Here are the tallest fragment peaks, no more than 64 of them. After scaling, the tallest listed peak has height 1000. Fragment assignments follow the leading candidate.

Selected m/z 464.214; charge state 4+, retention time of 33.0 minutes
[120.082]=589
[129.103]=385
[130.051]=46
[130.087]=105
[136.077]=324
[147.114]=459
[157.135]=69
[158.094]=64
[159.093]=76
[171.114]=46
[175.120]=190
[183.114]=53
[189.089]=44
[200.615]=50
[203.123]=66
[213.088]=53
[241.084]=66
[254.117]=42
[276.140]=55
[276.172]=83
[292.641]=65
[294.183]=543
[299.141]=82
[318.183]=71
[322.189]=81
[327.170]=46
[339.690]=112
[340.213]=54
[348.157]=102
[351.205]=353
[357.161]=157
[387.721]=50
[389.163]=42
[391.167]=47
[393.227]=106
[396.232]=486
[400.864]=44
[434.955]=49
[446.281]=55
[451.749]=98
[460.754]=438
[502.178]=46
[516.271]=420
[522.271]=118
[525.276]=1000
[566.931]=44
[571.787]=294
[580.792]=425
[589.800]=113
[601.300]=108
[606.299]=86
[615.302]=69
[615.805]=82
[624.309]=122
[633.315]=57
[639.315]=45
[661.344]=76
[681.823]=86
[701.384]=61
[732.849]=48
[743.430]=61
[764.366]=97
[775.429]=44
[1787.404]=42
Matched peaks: none made
Best candidate: no peptide assigned
Neutral mass: 1852.827 Da

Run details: The sample originates from Trichoplusia ni. The sample: strain: High Five cells; material: purified recombinant human UBR4/KCMF1/CALM1 complex with copurified insect proteins; extract: HisTrap affinity and size-exclusion purification. The proteins underwent trypsin digestion. Fragment spectra were generated by HCD and measured on Orbitrap Exploris 480.